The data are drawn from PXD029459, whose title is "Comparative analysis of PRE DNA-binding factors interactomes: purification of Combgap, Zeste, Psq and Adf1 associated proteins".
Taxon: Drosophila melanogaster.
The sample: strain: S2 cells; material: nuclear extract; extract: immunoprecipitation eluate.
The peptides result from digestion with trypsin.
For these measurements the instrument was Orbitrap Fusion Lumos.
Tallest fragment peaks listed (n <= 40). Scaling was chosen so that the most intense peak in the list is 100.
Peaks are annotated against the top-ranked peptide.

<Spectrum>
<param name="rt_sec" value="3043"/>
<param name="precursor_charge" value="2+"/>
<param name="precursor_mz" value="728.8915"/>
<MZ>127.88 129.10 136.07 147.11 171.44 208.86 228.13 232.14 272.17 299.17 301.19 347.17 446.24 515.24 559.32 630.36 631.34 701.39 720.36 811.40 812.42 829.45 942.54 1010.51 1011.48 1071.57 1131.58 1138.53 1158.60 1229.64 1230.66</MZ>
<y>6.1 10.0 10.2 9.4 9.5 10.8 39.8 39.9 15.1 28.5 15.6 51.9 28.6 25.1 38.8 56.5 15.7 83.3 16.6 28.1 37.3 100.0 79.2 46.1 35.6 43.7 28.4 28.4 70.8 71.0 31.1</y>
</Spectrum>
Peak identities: {"232.14": "y2 +GR", "347.17": "y3 +N[+0.9840]", "446.24": "y4 +V", "559.32": "y5 +L", "630.36": "y6 +A", "701.39": "y7 +A", "829.45": "y8 +Q", "942.54": "y9 +L", "1071.57": "y10 +E", "1158.60": "y11 +S", "1229.64": "y12 +A", "228.13": "b2 +IN", "299.17": "b3 +A", "515.24": "b5 +SE", "812.42": "y8-NH3"}
Proposed sequence: INASELQAALVN[+0.9840]GR (99%)
Error: +0.2 ppm | Matched intensity: 71% | Observed mass: 1455.768 Da | Stretches of unproven order: I1-N2, G13-R14